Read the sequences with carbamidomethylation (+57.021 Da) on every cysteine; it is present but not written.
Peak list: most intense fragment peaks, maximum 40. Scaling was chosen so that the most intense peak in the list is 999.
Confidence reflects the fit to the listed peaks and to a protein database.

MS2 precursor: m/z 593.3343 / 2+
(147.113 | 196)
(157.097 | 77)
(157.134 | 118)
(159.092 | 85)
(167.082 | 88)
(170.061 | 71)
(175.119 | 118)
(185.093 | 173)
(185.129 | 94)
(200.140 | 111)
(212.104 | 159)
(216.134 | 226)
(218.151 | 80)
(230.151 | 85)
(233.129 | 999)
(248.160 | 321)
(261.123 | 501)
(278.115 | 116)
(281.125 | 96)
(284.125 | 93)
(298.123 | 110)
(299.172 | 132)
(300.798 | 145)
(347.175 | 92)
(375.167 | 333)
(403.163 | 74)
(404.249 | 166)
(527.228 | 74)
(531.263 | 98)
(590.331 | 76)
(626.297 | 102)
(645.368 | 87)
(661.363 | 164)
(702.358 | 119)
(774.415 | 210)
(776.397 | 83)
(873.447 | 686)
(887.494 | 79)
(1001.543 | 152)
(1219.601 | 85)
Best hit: LANIEQATGIR
Est. probability: 0.90
PTMs: none | Calculated mass: 1184.6513 Da | Error: +2.3 ppm | Matched intensity: 14% | Bond coverage: 5 of 10 | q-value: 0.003 | Protein: Methionine synthase (Mtr, Q9Z2Q4) | Species: Rattus norvegicus | Neutral mass: 1184.654 Da | Residues whose order the peaks leave open: L1-A2, Q6-I10
Matched peaks: 175.119 (y1); 645.368 (y6); 774.415 (y7); 887.494 (y8); 1001.543 (y9); 185.129 (b2); 299.172 (b3); 157.134 (a2)

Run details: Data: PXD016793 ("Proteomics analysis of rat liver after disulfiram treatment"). Organism: Rattus norvegicus. Sample conditions: strain: Sprague-Dawley; material: liver; treatment: none (standard diet alone); dose: 0 mg/kg body weight; medium: standard diet; time: 12 weeks. enzyme=trypsin. Precursors were fragmented using HCD; instrument: Q Exactive.